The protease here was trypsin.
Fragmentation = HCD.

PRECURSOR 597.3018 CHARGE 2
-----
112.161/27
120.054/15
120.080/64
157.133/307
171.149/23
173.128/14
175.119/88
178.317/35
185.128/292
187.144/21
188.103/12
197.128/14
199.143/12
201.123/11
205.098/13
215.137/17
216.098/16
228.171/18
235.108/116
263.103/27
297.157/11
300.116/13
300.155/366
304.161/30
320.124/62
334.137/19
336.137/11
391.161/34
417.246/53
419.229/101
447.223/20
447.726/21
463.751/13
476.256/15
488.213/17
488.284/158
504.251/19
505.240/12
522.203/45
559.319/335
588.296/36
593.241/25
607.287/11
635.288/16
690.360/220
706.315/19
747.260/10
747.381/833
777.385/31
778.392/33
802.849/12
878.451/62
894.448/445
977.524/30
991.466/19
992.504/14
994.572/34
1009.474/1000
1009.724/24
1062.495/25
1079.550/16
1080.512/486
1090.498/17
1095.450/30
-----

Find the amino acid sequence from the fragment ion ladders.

Precursor m/z 597.3018 at 2+ works out to 1192.589 Da neutral mass.

y series, C-terminal end first, starting from the mass of water plus a proton (19.018):
y1 175.119: +156.101 = R
y2 304.161: +129.042 = E
y3 417.246: +113.085 = L/I
y4 488.284: +71.038 = A
y5 559.319: +71.035 = A
y6 690.360: +131.041 = M
y7 747.381: +57.021 = G
y8 894.448: +147.067 = F
y9 1009.474: +115.026 = D
y10 1080.512: +71.038 = A
The last y ion falls 113.08 short of MH+, which corresponds to L/I

Here is the b series, read from the N-terminus and starting from a proton (1.007):
b2 185.128: +184.121 = tentatively A + L/I, order unknown
b3 300.155: +115.027 = D
b4 447.223: +147.068 = F
b6 635.288: +188.065 = tentatively G + M, or S + T, order unknown
b7 706.315: +71.027 = A

IADFGMAALER is the matched peptide, and its calculated mass is 1192.591 Da. Telling L from I takes more than these masses.

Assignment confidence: high, 99%
Assignments: {"120.080": "immonium F", "157.133": "a2", "175.119": "y1", "185.128": "b2", "205.098": "internal-FG", "235.108": "internal-DF-CO", "263.103": "internal-DF", "300.155": "b3", "304.161": "y2", "320.124": "internal-DFG", "334.137": "internal-ADF", "336.137": "internal-FGM", "391.161": "internal-ADFG", "417.246": "y3", "419.229": "a4", "447.223": "b4", "447.726": "y8++", "488.284": "y4", "505.240": "y9++", "559.319": "y5", "588.296": "p-H2O++", "607.287": "a6", "635.288": "b6", "690.360": "y6", "706.315": "b7", "747.381": "y7", "894.448": "y8", "991.466": "y9-H2O", "1009.474": "y9", "1062.495": "y10-H2O", "1080.512": "y10"}